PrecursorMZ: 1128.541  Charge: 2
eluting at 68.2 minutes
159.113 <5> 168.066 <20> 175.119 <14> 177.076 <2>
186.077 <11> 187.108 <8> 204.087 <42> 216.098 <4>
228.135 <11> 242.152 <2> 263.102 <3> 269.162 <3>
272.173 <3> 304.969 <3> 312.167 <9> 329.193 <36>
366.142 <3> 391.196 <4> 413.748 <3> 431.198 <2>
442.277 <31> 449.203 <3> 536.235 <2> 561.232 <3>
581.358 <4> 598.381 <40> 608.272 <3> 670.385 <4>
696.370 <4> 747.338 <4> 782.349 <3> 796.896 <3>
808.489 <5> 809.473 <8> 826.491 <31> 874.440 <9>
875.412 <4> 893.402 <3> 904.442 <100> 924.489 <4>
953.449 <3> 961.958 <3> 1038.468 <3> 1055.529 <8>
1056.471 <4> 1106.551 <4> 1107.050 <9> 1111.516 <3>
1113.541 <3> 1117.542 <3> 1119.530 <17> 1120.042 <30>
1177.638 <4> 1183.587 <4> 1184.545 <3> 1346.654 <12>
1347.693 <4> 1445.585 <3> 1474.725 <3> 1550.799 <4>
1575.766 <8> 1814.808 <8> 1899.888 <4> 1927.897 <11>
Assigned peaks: 159.113: a_2, 175.119: y_1, 187.108: b_2, 216.098: int(SQ), 263.102: int(FD), 312.167: y_3-NH3, 329.193: y_3, 431.198: b_4-H2O, 442.277: y_4, 449.203: b_4, 536.235: b_5, 581.358: y_5-NH3, 598.381: y_5, 696.370: y_6-NH3, 747.338: b_7-H2O, 796.896: y_13^2, 808.489: y_7-H2O, 809.473: y_7-NH3, 826.491: y_7, 893.402: b_8, 904.442: y_15^2, 924.489: y_8-NH3, 953.449: y_16-NH3^2, 961.958: y_16^2, 1055.529: y_9-NH3, 1056.471: b_9, 1119.530: parent-H2O^2, 1120.042: parent-NH3^2, 1183.587: y_10-NH3, 1346.654: y_11-NH3, 1474.725: y_12-NH3, 1575.766: y_13-NH3, 1814.808: b_15, 1899.888: a_16, 1927.897: b_16
Matches:
1. SVFDSQTQYQMDIDRLPGR | 0.99
Modifications: none
Monoisotopic mass: 2255.0641 Da
Explained intensity: 71%
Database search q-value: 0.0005
Protein's organism: Dreissena polymorpha
Measured neutral mass: 2255.067 Da
Order taken from the database: S1-V2, T7-Q8, Q10-D12, I13-D14, P17-G18

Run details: In terms of species, the sample is from Dreissena polymorpha. Digested with trypsin. Run on Q Exactive HF.